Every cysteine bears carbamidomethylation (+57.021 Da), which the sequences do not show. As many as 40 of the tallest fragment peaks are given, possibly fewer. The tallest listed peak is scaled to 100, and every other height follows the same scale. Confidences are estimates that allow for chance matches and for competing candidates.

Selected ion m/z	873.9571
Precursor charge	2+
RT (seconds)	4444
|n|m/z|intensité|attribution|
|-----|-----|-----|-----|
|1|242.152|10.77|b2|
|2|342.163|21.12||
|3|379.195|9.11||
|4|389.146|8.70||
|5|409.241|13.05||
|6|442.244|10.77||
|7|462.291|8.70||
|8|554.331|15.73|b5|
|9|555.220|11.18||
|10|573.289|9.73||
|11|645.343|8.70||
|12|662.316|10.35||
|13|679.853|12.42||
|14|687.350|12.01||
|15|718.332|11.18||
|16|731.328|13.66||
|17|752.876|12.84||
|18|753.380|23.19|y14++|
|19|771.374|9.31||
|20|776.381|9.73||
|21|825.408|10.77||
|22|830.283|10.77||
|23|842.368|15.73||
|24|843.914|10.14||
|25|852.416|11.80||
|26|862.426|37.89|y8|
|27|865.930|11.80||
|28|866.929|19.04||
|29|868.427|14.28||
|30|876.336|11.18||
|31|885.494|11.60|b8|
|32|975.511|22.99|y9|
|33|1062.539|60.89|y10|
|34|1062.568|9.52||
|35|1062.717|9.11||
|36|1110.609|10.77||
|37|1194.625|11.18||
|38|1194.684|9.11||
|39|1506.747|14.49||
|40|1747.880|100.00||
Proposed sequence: IQAQLMSLSADLAETR, 90%
Mods: none
Formula: C73H127N21O26S
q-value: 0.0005
Observed mass: 1745.900 Da

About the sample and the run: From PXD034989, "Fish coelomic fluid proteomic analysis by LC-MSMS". Digested with trypsin. Mass spectrometer: timsTOF Pro.